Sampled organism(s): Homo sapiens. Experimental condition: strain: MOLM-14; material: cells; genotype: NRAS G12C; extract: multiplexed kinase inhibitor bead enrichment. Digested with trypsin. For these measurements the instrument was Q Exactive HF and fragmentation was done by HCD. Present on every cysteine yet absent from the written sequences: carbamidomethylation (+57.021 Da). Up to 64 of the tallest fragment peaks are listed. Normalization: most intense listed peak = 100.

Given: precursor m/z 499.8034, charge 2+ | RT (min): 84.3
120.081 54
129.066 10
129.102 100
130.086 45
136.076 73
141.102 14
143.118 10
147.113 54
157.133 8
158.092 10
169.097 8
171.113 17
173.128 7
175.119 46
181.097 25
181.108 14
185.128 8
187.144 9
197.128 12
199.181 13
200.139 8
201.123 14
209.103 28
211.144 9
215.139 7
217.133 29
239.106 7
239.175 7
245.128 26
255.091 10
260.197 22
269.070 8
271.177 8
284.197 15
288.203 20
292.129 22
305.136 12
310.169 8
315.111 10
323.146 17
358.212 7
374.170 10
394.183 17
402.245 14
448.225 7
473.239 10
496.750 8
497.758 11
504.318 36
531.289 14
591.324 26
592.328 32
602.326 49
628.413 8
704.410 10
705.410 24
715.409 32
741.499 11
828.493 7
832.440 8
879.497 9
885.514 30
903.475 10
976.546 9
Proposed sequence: IGLLAEAGVR
ID confidence: confident, 99%
Mods: none | Chemical formula: C44H79N13O13 | Precursor error: +0.2 ppm | Intensity explained: 21% | Protein: D-3-phosphoglycerate dehydrogenase (PHGDH, O43175) | Observed mass: 997.592 Da | Termini: one end was not made by the enzyme
Fragment matches:
175.119 y1
402.245 y4
531.289 y5
602.326 y6
715.409 y7
358.212 y7^2+
828.493 y8
885.514 y9
171.113 b2
284.197 b3
158.092 y1-NH3
143.118 a2